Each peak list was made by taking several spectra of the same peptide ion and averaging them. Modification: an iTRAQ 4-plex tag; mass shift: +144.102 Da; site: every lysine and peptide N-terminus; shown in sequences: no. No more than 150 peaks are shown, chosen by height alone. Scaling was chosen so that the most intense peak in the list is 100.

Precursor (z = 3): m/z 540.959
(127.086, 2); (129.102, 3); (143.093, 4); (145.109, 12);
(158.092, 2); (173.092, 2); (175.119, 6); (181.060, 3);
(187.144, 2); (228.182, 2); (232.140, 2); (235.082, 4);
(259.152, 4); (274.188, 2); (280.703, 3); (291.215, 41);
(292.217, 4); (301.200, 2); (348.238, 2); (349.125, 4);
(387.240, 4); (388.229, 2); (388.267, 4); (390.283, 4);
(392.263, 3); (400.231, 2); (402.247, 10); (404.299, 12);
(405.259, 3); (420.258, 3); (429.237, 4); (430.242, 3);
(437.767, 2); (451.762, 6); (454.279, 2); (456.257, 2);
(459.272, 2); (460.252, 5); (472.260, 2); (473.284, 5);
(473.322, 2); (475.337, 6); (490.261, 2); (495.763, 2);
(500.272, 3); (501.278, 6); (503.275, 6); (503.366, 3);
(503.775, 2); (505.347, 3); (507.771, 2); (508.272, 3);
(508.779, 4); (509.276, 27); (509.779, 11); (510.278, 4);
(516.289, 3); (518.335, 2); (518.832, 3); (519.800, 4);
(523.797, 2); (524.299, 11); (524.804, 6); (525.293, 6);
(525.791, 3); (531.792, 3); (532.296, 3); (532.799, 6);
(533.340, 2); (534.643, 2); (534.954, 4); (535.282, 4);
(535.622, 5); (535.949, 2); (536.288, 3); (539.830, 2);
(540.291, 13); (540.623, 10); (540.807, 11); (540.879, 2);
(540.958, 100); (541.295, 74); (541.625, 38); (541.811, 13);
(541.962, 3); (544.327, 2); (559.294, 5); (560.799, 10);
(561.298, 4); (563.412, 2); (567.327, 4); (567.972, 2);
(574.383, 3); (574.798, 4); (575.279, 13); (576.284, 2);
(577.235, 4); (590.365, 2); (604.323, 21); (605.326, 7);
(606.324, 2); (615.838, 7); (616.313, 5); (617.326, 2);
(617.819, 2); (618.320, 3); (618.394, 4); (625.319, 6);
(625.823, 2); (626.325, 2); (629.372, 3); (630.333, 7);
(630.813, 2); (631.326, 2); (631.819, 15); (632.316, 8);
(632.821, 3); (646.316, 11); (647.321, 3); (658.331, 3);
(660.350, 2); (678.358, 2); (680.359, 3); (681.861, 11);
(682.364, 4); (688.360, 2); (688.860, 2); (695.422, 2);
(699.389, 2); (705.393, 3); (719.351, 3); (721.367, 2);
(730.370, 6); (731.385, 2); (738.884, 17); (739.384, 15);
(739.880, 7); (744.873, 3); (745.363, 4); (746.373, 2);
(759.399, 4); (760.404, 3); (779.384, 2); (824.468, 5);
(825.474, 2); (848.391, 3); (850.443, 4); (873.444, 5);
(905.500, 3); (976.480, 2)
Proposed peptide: NIEKEDMNLAR [confident, 99%]
Modifications: only the fixed ones
Chemical formula: C62[13C]6H117N19[15N]2O22S
Order taken from the database: none
Peak assignments: 145.11 = intact tag; 158.09 = y1-NH3; 175.12 = y1; 259.15 = b1; 387.24 = b4²⁺; 451.76 = b5²⁺; 456.26 = y4-NH3; 473.28 = y4; 500.27 = b6-H2O²⁺; 501.28 = b3; 509.28 = b6²⁺; 509.78 = b6²⁺ 13C; 510.28 = b6²⁺ 13C2; 534.95 = precursor-H2O³⁺; 535.28 = precursor-NH3³⁺; 535.62 = precursor-NH3³⁺ 13C; 535.95 = precursor-NH3³⁺ 13C2; 536.29 = precursor-NH3³⁺ 13C3; 540.96 = precursor³⁺; 541.30 = precursor³⁺ 13C; 541.63 = precursor³⁺ 13C2; 541.96 = precursor³⁺ 13C3; 560.80 = y8²⁺; 561.30 = y8²⁺ 13C; 574.80 = b7²⁺; 604.32 = y5; 605.33 = y5 13C; 606.32 = y5 13C2; 616.31 = y9-H2O²⁺; 625.32 = y9²⁺; 625.82 = y9²⁺ 13C; 626.33 = y9²⁺ 13C2; 631.82 = b8²⁺; 632.32 = b8²⁺ 13C; 632.82 = b8²⁺ 13C2; 646.32 = int(EKED); 647.32 = int(EKED) 13C; 681.86 = y10²⁺; 682.36 = y10²⁺ 13C; 688.36 = b9²⁺; 688.86 = b9²⁺ 13C; 719.35 = y6; 848.39 = y7

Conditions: The sample was taken from Plasmodium falciparum. Fragmentation = HCD.